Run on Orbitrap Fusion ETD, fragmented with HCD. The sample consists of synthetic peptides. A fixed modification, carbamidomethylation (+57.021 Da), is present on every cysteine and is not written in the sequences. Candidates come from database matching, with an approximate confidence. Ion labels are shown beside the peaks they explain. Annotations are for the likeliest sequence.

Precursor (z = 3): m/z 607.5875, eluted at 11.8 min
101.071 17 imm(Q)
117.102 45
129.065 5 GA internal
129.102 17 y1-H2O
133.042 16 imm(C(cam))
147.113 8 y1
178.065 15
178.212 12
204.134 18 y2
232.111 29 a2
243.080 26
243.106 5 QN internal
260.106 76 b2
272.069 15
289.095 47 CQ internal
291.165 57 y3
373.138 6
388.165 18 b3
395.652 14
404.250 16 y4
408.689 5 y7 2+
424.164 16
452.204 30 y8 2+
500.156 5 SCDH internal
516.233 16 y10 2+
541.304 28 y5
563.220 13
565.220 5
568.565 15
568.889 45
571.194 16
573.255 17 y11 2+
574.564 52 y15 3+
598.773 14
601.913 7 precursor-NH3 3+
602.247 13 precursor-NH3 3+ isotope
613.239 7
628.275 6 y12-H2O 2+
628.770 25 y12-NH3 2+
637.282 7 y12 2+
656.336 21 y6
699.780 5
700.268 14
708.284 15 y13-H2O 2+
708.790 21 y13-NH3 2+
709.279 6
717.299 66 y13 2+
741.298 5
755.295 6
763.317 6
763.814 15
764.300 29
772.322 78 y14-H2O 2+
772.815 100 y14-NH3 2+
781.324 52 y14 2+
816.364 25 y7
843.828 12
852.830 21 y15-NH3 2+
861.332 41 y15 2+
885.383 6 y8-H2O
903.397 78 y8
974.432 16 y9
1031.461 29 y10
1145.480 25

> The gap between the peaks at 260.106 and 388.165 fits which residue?
A gap of 128.059 fits glutamine (Q), residue mass 128.059.

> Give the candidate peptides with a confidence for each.
VCQCQNGASCDHISGK (secure)